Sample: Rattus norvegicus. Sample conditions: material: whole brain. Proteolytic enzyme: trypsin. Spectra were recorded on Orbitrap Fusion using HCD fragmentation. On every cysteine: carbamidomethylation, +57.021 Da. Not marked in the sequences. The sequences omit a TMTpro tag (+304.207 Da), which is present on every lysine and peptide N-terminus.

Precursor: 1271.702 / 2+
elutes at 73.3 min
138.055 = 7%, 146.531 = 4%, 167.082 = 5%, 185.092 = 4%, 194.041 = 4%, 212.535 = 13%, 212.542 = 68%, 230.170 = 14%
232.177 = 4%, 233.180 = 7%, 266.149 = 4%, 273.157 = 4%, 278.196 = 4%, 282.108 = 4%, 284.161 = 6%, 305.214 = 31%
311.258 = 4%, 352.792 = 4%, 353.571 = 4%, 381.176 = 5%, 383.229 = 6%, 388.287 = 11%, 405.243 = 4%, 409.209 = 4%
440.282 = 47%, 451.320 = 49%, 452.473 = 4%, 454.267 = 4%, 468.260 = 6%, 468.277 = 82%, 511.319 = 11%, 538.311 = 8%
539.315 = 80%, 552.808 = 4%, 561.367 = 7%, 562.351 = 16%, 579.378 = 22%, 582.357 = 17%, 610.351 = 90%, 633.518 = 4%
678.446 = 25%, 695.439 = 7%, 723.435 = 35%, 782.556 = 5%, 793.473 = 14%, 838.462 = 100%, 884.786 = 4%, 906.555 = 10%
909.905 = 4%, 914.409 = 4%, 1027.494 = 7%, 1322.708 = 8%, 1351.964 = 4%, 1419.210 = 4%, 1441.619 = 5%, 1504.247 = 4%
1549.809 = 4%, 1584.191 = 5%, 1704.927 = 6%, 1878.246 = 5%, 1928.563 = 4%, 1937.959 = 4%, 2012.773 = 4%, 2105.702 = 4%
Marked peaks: 451.320 y1, 579.378 y2, 678.446 y3, 793.473 y4, 906.555 y5, 1322.708 y9, 1704.927 y13, 468.277 b1, 539.315 b2, 610.351 b3, 723.435 b4, 838.462 b5, 561.367 y2-18, 562.351 y2-17, 440.282 a1, 511.319 a2, 582.357 a3, 695.439 a4, 167.082 int PS-18, 185.092 int PS, 266.149 int PSV-18, 284.161 int PSV, 383.229 int PSVV, 305.214 whole tag
Plausible peptides: {"YAAIDPSVVSAEELDVQK": "confident, 99%"}
Formula: C101[13C]14H186N22[15N]4O37 | Explained intensity: 72% | Cleavages seen: 11 of 17 | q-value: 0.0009 | Residues the ladder does not order: P6-V9, S10-E13